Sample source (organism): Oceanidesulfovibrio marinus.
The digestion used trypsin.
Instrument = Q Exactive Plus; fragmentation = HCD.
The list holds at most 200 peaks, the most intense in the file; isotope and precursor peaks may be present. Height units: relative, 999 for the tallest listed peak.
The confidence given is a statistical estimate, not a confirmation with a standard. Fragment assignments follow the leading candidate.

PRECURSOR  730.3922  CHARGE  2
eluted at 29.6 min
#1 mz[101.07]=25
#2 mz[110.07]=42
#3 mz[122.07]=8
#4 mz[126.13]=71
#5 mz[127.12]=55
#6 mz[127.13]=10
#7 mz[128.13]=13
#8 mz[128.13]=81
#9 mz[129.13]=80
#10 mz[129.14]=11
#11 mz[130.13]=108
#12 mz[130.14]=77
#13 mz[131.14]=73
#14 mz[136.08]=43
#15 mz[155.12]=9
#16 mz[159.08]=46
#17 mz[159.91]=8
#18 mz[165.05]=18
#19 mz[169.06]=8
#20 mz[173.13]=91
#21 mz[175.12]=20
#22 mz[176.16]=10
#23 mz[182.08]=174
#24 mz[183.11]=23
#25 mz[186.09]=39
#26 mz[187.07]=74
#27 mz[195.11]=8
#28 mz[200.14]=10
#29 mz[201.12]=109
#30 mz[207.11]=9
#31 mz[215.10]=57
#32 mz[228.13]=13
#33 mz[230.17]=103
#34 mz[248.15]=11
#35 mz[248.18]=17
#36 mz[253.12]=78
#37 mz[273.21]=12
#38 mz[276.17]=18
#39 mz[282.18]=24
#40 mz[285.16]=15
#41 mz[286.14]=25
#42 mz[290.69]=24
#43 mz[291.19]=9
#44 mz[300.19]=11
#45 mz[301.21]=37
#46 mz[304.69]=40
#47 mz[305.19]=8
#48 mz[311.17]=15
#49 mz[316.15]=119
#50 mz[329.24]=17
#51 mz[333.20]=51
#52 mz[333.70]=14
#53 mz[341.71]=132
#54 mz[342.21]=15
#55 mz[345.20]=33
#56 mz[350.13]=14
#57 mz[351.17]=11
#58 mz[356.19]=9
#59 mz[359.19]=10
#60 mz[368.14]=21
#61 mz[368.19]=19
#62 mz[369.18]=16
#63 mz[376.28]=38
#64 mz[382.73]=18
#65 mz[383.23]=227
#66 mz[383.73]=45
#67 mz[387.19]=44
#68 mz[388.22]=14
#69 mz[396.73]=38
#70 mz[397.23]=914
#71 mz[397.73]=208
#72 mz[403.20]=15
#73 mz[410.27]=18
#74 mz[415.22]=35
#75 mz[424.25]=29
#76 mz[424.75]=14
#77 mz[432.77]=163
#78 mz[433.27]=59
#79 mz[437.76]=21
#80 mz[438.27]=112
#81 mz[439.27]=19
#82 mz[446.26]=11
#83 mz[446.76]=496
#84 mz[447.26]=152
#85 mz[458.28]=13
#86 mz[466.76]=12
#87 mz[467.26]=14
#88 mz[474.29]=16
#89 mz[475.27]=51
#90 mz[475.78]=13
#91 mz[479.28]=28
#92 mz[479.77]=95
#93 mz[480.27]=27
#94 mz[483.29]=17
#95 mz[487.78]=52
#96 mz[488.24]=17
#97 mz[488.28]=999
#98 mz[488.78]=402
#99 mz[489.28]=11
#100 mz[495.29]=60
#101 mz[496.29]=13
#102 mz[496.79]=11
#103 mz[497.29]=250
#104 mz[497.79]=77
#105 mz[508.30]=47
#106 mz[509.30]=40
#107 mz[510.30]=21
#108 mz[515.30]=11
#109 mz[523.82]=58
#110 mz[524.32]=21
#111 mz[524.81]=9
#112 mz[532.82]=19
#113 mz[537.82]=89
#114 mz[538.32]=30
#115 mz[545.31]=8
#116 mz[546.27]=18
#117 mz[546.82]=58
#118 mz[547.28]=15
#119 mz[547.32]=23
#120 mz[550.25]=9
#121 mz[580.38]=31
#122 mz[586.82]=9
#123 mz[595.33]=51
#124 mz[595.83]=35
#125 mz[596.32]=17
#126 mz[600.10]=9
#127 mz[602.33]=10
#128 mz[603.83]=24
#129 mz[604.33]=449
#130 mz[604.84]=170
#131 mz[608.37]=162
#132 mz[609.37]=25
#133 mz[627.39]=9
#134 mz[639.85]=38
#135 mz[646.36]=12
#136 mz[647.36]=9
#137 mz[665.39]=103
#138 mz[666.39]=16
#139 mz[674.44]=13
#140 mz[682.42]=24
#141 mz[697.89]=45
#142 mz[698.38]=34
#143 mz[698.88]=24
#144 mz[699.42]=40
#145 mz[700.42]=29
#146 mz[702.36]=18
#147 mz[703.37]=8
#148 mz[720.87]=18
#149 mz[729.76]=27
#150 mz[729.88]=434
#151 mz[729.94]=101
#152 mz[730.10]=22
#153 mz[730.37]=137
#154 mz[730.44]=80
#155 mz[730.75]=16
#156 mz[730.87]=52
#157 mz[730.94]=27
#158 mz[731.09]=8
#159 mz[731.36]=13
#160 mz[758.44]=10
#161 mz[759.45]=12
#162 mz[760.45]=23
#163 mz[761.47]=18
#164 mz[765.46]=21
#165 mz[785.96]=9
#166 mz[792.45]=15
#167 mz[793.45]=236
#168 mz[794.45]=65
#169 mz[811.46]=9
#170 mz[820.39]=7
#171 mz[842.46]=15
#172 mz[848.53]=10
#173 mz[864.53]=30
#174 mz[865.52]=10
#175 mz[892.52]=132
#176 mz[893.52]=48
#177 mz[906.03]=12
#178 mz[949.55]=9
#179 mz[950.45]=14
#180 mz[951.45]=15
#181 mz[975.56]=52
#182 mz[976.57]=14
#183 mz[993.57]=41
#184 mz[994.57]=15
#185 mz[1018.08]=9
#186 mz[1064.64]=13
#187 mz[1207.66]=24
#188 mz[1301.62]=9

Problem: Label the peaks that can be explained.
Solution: 182.08 (y1 +Y); 253.12 (y2 +A); 368.14 (y3 +D); 301.21 (b1 +[TMT6plex]-A); 438.27 (b2 +H); 495.29 (b3 +G); 608.37 (b4 +L); 665.39 (b5 +G); 793.45 (b6 +Q); 397.23 (b6++); 892.52 (b7 +V); 446.76 (b7++); 993.57 (b8 +T); 497.29 (b8++); 546.82 (b9++ +V); 1207.66 (b10 +D); 604.33 (b10++); 639.85 (b11++ +A); 350.13 (y3-H2O); 550.25 (y5-H2O); 388.22 (b6-H2O++); 437.76 (b7-H2O++); 975.56 (b8-H2O); 488.28 (b8-H2O++); 537.82 (b9-H2O++); 595.33 (b10-H2O++); 595.83 (b10-NH3++); 273.21 (a1); 410.27 (a2); 580.38 (a4); 765.46 (a6); 864.53 (a7); 159.08 (internal DA-CO); 173.13 (internal VT-CO); 183.11 (internal VT-H2O); 186.09 (internal GQ); 187.07 (internal DA); 200.14 (internal QV-CO); 201.12 (internal VT); 215.10 (internal VD); 228.13 (internal QV); 282.18 (internal VTV-H2O); 285.16 (internal GQV); 286.14 (internal VDA); 300.19 (internal VTV); 316.15 (internal TVD); 356.19 (internal GLGQ); 387.19 (internal TVDA); 415.22 (internal VTVD); 101.07 (Q immonium); 110.07 (H immonium); 136.08 (Y immonium); 230.17 (whole tag); 126.13 (reporter ion); 127.12 (reporter ion); 127.13 (reporter ion); 128.13 (reporter ion); 128.13 (reporter ion); 129.13 (reporter ion); 129.14 (reporter ion); 130.13 (reporter ion); 130.14 (reporter ion); 131.14 (reporter ion); 397.73 (b6++ isotope); 439.27 (b2 isotope); 447.26 (b7++ isotope); 488.78 (b8-H2O++ isotope); 496.29 (b3 isotope); 497.79 (b8++ isotope); 538.32 (b9-H2O++ isotope); 547.32 (b9++ isotope); 596.32 (b10-NH3++ isotope); 604.84 (b10++ isotope); 609.37 (b4 isotope); 666.39 (b5 isotope); 794.45 (b6 isotope); 865.52 (a7 isotope); 893.52 (b7 isotope); 976.57 (b8-H2O isotope); 994.57 (b8 isotope)

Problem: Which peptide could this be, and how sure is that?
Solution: [TMT6plex]-AHGLGQVTVDAY (confidence 99%)

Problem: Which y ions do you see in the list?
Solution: y1, y2 and y3.